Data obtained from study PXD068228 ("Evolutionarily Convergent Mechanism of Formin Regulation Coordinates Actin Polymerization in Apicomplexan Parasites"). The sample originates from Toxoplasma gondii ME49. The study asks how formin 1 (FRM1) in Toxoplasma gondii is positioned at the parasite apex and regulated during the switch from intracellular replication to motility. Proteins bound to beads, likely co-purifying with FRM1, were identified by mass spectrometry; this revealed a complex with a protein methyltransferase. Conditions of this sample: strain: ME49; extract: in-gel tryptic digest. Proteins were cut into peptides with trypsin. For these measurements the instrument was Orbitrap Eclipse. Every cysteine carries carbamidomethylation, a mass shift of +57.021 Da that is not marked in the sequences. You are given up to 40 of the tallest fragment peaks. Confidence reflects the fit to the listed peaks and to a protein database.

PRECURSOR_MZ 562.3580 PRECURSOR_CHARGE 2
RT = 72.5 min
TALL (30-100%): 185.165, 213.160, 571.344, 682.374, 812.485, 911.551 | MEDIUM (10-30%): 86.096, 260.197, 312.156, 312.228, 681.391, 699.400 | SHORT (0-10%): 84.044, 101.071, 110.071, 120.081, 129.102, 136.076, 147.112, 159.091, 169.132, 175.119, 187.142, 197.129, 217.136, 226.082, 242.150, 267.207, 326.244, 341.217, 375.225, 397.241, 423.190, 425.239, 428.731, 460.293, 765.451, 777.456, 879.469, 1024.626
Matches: {"VLVLQPVDIK": "99%"}
Modifications: none
Theoretical neutral mass: 1122.7012 Da
Bond coverage: 8 of 9
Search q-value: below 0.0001
Source protein: Alveolin domain containing intermediate filament IMC11 (ALV7, S8GG14)
Position in protein: 53-62
Annotated peaks: Q-17 immonium = 84.044, L/I immonium = 86.096, Q immonium = 101.071, y_1-18 = 129.102, y_1 = 147.112, int PV-28 = 169.132, a_2 = 185.165, int PV = 197.129, b_2 = 213.160, int LQ = 242.150, y_2 = 260.197, int PVD = 312.156, b_3 = 312.228, int LVL = 326.244, int VLQ = 341.217, y_3 = 375.225, int PVDI = 425.239, y_5 = 571.344, y_6-18 = 681.391, y_6-17 = 682.374, y_6 = 699.400, y_7 = 812.485, y_8 = 911.551, y_9 = 1024.626